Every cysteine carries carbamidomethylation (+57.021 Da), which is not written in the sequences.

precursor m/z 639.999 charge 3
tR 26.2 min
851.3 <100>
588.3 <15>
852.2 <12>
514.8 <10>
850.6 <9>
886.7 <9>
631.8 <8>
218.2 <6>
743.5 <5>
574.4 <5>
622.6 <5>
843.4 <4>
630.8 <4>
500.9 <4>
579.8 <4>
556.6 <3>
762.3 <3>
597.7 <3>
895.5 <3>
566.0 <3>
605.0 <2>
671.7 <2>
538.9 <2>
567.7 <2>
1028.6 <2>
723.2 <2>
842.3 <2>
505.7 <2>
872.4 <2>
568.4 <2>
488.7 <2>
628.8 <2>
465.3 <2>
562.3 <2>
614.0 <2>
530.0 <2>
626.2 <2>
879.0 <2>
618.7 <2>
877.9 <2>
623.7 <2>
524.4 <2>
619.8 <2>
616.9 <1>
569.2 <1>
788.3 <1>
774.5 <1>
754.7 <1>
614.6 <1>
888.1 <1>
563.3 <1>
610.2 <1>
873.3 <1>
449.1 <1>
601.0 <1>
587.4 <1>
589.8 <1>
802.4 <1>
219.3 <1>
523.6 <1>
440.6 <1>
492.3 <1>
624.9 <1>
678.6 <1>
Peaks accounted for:
m/z 218.2: y(2)
m/z 588.3: y(10)++
m/z 743.5: b(6)
m/z 671.7: b(11)++
m/z 851.3: b(14)++
m/z 886.7: b(15)++
m/z 514.8: y(9)-H2O++
Call: SEKERIEAQNRPFDAK
Reliability: 99%
Lower-ranked matches: none close
Mods: none | Formula: C81H132N26O28 | Calculated mass: 1916.9704 Da | Matched intensity: 53% | Bonds covered: 4 of 15 | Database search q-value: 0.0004 | Neutral mass: 1916.975 Da

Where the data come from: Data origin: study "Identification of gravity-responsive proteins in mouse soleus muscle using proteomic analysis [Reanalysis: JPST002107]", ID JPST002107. Taxonomy: Mus musculus. Peptides were generated by digestion with trypsin. The instrument was LTQ Orbitrap Elite, and the fragmentation method was CID. Fragment masses are of low resolution, good to about 0.5 m/z.